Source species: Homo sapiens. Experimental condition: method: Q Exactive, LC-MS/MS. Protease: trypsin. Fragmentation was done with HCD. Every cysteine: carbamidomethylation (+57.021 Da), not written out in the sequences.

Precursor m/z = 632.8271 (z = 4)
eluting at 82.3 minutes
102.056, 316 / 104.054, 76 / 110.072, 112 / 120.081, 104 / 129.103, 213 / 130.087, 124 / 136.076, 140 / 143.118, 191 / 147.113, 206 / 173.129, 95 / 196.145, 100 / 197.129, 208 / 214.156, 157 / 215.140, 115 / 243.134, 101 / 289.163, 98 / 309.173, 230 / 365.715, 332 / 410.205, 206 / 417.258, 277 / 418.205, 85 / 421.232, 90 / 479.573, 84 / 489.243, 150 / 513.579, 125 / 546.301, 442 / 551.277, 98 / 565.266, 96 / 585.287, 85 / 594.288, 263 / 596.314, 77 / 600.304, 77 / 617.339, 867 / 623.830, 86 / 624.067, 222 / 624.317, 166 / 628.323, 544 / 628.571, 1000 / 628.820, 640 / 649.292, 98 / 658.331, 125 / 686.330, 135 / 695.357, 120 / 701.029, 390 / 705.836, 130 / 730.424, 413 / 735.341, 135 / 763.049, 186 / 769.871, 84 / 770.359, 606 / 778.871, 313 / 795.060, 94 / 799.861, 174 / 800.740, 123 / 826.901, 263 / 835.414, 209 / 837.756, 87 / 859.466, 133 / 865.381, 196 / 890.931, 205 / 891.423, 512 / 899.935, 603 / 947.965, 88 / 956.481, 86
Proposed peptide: QLADERSNRDELELELAENRK (firm, 99%)
Modified residues: none
Chemical formula: C103H174N34O40
Calculated monoisotopic mass: 2527.2627 Da
Error: +6.6 ppm
From protein: Nuclear mitotic apparatus protein 1 (NUMA1, Q14980)
Protein's organism: Homo sapiens
Precursor neutral mass: 2527.279 Da
Order not shown by the fragments: A3-D4, E5-E13, N19-R20
Annotation:
- 147.113: y1
- 417.258: y3
- 546.301: y4
- 617.339: y5
- 309.173: y5++
- 730.424: y6
- 365.715: y6++
- 859.466: y7
- 701.029: y17+++
- 763.049: y19+++
- 800.740: y20+++
- 778.871: b13++
- 835.414: b14++
- 899.935: b15++
- 956.481: b16++
- 129.103: y1-H2O
- 130.087: y1-NH3
- 421.232: y7-H2O++
- 410.205: b4-H2O
- 649.292: b11-NH3++
- 705.836: b12-NH3++
- 769.871: b13-H2O++
- 770.359: b13-NH3++
- 826.901: b14-NH3++
- 890.931: b15-H2O++
- 891.423: b15-NH3++
- 947.965: b16-NH3++
- 214.156: a2
- 628.323: prec-H2O++++
- 628.571: prec-NH3++++
- 215.140: internal EL-CO
- 243.134: internal EL
- 102.056: Imm-E
- 628.820: prec-NH3++++ iso1